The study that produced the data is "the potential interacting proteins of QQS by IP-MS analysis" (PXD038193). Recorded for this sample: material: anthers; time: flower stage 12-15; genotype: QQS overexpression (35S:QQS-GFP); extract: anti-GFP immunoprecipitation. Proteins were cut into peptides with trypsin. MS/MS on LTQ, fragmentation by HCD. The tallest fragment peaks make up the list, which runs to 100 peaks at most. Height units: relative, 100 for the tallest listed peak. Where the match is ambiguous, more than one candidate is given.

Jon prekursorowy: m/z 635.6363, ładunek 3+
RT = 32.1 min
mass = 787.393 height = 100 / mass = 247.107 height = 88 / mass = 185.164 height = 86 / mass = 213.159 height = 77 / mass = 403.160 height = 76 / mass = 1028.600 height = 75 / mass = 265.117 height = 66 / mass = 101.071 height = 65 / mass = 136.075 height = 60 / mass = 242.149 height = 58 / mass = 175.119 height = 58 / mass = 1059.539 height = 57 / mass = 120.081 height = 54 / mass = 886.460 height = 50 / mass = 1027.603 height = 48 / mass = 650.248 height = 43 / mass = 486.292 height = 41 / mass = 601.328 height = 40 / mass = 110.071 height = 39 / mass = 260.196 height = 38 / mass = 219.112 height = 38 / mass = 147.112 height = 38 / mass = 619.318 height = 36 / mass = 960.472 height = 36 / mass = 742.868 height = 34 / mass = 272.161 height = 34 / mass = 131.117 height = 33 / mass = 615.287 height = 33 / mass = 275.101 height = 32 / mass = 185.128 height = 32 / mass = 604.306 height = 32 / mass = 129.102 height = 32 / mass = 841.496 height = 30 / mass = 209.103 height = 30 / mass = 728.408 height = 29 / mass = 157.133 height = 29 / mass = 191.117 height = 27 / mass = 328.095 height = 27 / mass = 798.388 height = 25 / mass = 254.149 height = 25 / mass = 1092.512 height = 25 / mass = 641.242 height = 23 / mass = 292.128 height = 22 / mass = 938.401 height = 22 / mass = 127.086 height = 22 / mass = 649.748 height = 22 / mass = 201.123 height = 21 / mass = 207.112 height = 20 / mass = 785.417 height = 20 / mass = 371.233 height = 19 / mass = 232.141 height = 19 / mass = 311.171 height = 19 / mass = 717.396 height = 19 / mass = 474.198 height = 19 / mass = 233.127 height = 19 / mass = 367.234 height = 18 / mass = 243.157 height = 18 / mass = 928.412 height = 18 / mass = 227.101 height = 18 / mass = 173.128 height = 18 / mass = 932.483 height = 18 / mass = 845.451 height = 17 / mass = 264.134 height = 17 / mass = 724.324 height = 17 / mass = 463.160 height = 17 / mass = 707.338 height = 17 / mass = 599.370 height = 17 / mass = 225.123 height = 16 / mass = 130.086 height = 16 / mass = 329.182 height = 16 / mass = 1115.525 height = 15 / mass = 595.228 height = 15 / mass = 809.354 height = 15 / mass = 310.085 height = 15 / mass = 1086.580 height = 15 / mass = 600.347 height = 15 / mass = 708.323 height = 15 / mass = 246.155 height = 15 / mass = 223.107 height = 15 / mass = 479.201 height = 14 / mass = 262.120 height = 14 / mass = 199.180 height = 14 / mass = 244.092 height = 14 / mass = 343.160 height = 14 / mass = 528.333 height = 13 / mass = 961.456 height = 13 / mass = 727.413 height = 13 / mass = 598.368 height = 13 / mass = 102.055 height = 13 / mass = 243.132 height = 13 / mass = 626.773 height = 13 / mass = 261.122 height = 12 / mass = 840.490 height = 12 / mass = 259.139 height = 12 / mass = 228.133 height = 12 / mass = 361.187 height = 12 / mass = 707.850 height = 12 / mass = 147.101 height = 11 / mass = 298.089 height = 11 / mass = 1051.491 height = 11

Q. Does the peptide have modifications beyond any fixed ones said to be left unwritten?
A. Yes. To report: carbamidomethylation on C8.

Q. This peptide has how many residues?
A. Number of residues: 16.

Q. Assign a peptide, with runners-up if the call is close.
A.
- EYQALAHC[Carbamidomethyl]FGQNPELK	0.99

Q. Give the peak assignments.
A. [(147.112, "y1"), (260.196, "y2"), (486.292, "y4"), (785.417, "y7"), (932.483, "y8"), (1092.512, "y9"), (615.287, "y10²⁺"), (742.868, "y13²⁺"), (129.102, "y1-H2O"), (130.086, "y1-NH3"), (371.233, "y3-H2O"), (798.388, "y14-NH3²⁺"), (275.101, "b2-H2O"), (403.160, "b3-H2O"), (474.198, "b4-H2O"), (102.055, "a1"), (265.117, "a2"), (101.071, "immonium Q"), (110.071, "immonium H"), (120.081, "immonium F"), (136.075, "immonium Y")]
Probably mixed in: LASLVGEPLSER [z=2] - y1 175.119, b2 185.128, b3 272.161, y5 601.328, y7 787.393, y8 886.460, y10 1086.580